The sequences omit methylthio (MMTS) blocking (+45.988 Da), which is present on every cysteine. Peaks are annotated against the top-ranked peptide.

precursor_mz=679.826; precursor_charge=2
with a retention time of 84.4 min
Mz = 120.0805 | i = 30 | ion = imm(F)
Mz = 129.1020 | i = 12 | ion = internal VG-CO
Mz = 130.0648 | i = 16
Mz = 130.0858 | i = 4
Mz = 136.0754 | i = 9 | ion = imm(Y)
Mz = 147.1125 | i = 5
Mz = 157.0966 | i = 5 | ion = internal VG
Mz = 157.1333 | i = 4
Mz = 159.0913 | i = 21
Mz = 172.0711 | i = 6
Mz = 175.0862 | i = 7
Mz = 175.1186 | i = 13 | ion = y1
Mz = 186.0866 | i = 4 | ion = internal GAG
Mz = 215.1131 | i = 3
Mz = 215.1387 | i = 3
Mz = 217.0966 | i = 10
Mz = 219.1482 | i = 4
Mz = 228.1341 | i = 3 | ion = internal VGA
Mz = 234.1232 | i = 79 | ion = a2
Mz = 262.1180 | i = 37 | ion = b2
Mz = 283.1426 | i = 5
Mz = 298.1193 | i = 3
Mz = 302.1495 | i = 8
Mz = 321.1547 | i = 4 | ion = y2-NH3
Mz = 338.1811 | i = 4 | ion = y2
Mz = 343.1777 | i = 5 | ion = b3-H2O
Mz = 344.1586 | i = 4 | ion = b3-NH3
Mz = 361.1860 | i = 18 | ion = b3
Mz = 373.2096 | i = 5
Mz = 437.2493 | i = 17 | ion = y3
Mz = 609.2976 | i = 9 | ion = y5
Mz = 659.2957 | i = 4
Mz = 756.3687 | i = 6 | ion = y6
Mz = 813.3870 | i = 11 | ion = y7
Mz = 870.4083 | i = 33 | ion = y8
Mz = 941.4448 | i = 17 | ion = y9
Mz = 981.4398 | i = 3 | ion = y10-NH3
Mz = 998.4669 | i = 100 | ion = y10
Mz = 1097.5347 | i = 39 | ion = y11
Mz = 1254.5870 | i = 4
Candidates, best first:
#1 NFVGAGGFGDVYR (confidence 99%)
Modified residues: none
Calculated monoisotopic mass: 1357.6415 Da
Backbone bonds with an ion: 10 of 12
Precursor neutral mass: 1357.637 Da
Order not fixed by the main ion series: N1-F2, G9-D10

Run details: This sample is of Marchantia polymorpha origin. The digestion used trypsin. Mass spectrometer Orbitrap Exploris 480, fragmentation HCD.